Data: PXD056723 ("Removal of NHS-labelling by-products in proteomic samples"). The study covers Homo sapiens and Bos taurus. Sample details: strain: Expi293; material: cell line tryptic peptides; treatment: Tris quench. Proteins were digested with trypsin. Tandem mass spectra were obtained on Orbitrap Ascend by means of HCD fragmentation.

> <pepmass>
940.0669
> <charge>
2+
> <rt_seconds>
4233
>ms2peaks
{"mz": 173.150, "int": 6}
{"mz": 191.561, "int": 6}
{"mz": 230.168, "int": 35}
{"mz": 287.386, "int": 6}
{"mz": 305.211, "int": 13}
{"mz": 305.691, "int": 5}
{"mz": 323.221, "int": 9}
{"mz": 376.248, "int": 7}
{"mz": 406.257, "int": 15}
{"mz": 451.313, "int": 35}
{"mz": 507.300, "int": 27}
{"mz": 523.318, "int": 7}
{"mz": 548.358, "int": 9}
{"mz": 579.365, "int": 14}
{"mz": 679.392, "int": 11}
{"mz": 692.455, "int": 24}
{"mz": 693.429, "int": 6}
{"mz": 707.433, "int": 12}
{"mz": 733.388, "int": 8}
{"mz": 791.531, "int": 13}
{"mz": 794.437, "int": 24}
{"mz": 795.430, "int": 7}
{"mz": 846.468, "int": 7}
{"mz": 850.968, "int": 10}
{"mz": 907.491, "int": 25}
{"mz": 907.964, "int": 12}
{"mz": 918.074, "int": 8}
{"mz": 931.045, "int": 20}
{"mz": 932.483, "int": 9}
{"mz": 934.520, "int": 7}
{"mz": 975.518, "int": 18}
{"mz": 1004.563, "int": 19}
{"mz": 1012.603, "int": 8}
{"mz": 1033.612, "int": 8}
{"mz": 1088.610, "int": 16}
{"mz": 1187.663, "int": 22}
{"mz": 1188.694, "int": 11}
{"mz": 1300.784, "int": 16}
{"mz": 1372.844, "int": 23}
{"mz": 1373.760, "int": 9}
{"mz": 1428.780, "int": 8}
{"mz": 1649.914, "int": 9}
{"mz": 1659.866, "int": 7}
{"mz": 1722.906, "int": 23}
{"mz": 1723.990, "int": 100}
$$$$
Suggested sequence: (+304.21)-TTPELEIVLQK(+304.21), secure, 99%
Formula: C73[13C]14H149N15[15N]4O25
Calculated monoisotopic mass: 1878.1323 Da
Intensity explained: 39%
Cleavages seen: 9 of 10
Precursor neutral mass: 1878.119 Da
Order taken from the database: P3-E4
Marked peaks: y1 (451.313) | y2 (579.365) | y3 (692.455) | y4 (791.531) | y9 (1372.844) | b1 (406.257) | b2 (507.300) | b4 (733.388) | b5 (846.468) | b6 (975.518) | b7 (1088.610) | b8 (1187.663) | b9 (1300.784) | parent-H2O^2+ (931.045) | tag ion (305.211)